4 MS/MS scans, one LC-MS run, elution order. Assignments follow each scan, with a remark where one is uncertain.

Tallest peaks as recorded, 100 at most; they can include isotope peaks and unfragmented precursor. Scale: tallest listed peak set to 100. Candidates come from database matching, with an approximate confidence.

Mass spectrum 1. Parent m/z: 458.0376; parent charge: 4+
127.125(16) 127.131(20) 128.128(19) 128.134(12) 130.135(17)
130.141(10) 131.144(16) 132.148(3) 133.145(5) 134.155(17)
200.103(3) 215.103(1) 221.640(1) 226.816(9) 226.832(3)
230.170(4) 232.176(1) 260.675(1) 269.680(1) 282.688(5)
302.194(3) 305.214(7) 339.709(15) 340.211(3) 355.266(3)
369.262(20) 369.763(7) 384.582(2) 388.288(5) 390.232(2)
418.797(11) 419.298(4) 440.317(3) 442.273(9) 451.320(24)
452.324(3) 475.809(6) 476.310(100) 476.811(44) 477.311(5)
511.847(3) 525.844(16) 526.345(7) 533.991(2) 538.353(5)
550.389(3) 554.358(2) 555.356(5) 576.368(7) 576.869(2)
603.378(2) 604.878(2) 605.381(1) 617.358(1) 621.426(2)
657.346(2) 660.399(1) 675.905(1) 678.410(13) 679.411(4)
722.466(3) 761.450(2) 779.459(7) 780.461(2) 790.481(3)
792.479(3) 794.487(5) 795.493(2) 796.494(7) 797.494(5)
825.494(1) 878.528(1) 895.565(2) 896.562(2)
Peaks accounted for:
451.320	y1+ +K[TMTpro]
538.353	y2+ +S
269.680	y2++
678.410	y4+ +GT[Dehydrated]
339.709	y4++
779.459	y5+ +T
390.232	y5++
878.528	y6+ +V
369.262	b1++ +[TMTpro]-K[TMTpro]
418.797	b2++ +V
476.310	b3++ +D
525.844	b4++ +V
576.368	b5++ +T
604.878	b6++ +G
260.675	y2-H2O++
603.378	y3-H2O+
302.194	y3-H2O++
660.399	y4-H2O+
761.450	y5-H2O+
215.103	int VD
305.214	tag ion
127.125	tag reporter
127.131	tag reporter
128.128	tag reporter
128.134	tag reporter
130.135	tag reporter
130.141	tag reporter
131.144	tag reporter
132.148	tag reporter
133.145	tag reporter
134.155	tag reporter
340.211	y4++ M+1
369.763	b1++ M+1
419.298	b2++ M+1
452.324	y1+ M+1
476.811	b3++ M+1
477.311	b3++ M+2
526.345	b4++ M+1
576.869	b5++ M+1
605.381	b6++ M+1
679.411	y4+ M+1
780.461	y5+ M+1
Candidate: [TMTpro]-K[TMTpro]VDVTGT[Dehydrated]SK[TMTpro] (prob. 0.90)
Molecular formula: C63[13C]21H144N14[15N]6O23; Calculated monoisotopic mass: 1828.1240 Da; Backbone bonds with an ion: 8 of 8; Precursor neutral mass: 1828.121 Da; Order taken from the database: none

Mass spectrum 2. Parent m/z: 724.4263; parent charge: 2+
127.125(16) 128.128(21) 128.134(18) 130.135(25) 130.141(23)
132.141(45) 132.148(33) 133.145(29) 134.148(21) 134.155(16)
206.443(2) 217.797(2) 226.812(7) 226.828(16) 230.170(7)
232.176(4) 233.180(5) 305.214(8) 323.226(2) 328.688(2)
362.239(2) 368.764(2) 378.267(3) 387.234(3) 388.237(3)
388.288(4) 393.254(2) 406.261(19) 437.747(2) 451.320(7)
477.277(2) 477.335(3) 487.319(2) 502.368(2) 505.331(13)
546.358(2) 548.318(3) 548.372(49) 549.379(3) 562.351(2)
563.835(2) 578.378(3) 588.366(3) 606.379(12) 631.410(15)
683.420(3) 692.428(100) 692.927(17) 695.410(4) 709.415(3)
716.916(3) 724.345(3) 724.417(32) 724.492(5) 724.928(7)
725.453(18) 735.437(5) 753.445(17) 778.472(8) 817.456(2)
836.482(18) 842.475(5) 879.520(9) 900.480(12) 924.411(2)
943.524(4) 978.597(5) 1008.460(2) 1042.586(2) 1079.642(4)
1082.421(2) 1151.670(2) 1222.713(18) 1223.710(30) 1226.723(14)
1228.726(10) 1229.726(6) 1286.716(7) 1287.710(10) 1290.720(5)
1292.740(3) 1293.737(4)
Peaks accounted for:
451.320	y1+ +K[TMTpro]
548.372	y2+ +P
695.410	y3+ +M[Oxidation]
842.475	y4+ +F
943.524	y5+ +T
1042.586	y6+ +V
406.261	b1+ +[TMTpro]-T
505.331	b2+ +V
606.379	b3+ +T
753.445	b4+ +F
900.480	b5+ +M[Oxidation]
631.410	y3-CH4SO+
778.472	y4-CH4SO+
879.520	y5-CH4SO+
978.597	y6-CH4SO+
487.319	b2-H2O+
588.366	b3-H2O+
735.437	b4-H2O+
836.482	b5-CH4SO+
378.267	a1+
477.335	a2+
578.378	a3+
725.453	a4+
692.428	p-CH4SO++
305.214	tag ion
127.125	tag reporter
128.128	tag reporter
128.134	tag reporter
130.135	tag reporter
130.141	tag reporter
132.141	tag reporter
132.148	tag reporter
133.145	tag reporter
134.148	tag reporter
134.155	tag reporter
549.379	y2+ M+1
692.927	p-CH4SO++ M+1
Candidate: [TMTpro]-TVTFM[Oxidation]PK[TMTpro] (prob. 0.99)
Molecular formula: C54[13C]14H112N10[15N]4O17S; Calculated monoisotopic mass: 1446.8402 Da; Backbone bonds with an ion: 6 of 6; Precursor neutral mass: 1446.838 Da; Order taken from the database: none

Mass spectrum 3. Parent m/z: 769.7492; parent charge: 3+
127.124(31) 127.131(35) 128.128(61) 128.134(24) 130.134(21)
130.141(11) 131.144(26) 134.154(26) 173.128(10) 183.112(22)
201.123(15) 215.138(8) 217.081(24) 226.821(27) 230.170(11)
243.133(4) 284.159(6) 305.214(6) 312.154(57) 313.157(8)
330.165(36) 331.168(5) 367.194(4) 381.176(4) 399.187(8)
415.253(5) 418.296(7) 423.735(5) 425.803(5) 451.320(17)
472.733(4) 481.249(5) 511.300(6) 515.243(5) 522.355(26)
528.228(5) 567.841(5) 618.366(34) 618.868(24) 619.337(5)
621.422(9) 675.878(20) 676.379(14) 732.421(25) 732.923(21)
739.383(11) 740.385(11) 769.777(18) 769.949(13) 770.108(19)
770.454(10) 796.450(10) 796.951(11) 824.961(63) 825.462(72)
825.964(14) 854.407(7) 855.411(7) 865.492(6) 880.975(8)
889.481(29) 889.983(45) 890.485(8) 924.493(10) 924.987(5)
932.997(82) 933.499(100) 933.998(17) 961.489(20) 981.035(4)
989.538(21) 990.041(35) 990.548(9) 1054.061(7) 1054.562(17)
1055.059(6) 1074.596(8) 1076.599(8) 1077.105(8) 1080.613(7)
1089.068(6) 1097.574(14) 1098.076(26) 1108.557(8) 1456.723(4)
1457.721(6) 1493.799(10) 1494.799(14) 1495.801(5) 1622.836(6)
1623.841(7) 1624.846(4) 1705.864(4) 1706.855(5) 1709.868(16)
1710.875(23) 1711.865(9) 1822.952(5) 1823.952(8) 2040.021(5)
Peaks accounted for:
451.320	y1+ +K[TMTpro]
522.355	y2+ +A
621.422	y3+ +V
865.492	y5+ +DE
511.300	y6++ +R
567.841	y7++ +L
618.366	y8++ +T
675.878	y9++ +D
732.421	y10++ +I
796.450	y11++ +Q
824.961	y12++ +G
889.481	y13++ +E
932.997	y14++ +S
989.538	y15++ +L
1054.061	y16++ +E
1097.574	y17++ +S
201.123	b2+ +IS
330.165	b3+ +E
880.975	y13-NH3++
981.035	y15-NH3++
1089.068	y17-NH3++
183.112	b2-H2O+
312.154	b3-H2O+
173.128	a2+
215.138	int TL
217.081	int SE
243.133	int EL
305.214	tag ion
127.124	tag reporter
127.131	tag reporter
128.128	tag reporter
128.134	tag reporter
130.134	tag reporter
130.141	tag reporter
131.144	tag reporter
134.154	tag reporter
313.157	b3-H2O+ M+1
331.168	b3+ M+1
618.868	y8++ M+1
676.379	y9++ M+1
732.923	y10++ M+1
796.951	y11++ M+1
825.462	y12++ M+1
825.964	y12++ M+2
889.983	y13++ M+1
890.485	y13++ M+2
933.499	y14++ M+1
933.998	y14++ M+2
990.041	y15++ M+1
990.548	y15++ M+2
1054.562	y16++ M+1
1055.059	y16++ M+2
1098.076	y17++ M+1
Candidate: ISELSEGQIDTLRDEVAK[TMTpro] (prob. 0.99)
Molecular formula: C92[13C]7H168N24[15N]2O36; Calculated monoisotopic mass: 2306.2290 Da; Backbone bonds with an ion: 16 of 17; Precursor neutral mass: 2306.226 Da; Order taken from the database: D14-E15

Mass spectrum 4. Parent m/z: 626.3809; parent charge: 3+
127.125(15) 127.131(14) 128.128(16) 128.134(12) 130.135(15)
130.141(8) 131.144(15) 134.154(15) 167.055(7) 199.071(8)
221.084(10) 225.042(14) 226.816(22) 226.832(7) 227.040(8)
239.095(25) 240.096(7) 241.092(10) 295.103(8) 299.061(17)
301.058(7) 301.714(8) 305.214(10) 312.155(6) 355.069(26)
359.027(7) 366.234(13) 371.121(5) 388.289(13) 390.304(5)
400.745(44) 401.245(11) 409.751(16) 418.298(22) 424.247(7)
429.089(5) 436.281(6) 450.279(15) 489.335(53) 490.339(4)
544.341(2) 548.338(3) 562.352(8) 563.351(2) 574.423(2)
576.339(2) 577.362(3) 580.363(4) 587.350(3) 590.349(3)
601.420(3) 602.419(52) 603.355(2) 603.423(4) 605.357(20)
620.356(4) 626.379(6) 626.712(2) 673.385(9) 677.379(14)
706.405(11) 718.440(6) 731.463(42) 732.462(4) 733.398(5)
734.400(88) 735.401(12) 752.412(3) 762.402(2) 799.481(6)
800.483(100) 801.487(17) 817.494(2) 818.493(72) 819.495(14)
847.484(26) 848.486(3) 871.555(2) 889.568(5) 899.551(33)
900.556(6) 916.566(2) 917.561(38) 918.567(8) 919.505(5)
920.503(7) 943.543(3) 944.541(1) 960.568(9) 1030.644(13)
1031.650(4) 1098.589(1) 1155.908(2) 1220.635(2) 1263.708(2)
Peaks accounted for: no ion series assigned
Candidate: unknown
Precursor neutral mass: 1876.121 Da

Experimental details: Enzymatic digestion was performed using trypsin. What were the spectra measured on? Orbitrap Fusion Lumos.